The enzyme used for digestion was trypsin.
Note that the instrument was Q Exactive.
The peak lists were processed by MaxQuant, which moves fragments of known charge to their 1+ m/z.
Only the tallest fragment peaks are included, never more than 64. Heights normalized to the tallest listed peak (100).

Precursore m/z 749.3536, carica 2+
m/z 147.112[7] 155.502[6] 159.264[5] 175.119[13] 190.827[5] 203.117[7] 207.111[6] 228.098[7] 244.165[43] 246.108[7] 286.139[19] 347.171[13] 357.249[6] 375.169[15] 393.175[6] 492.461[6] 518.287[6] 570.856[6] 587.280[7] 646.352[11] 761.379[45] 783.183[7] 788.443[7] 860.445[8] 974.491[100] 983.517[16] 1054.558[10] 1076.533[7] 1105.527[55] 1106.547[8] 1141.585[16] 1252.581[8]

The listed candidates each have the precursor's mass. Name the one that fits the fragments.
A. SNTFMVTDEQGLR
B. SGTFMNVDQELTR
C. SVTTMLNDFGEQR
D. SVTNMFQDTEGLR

Answer: B, SGTFMNVDQELTR. b and y ions that find a matching peak: 1 for A, 10 for B, 1 for C and 1 for D.

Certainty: high, 99%
Fragment annotation: 175.119: y1 | 228.098: b3-H2O | 246.108: b3 | 375.169: b4-H2O | 393.175: b4 | 518.287: y4 | 646.352: y5 | 761.379: y6 | 860.445: y7 | 974.491: y8 | 1105.527: y9 | 1252.581: y10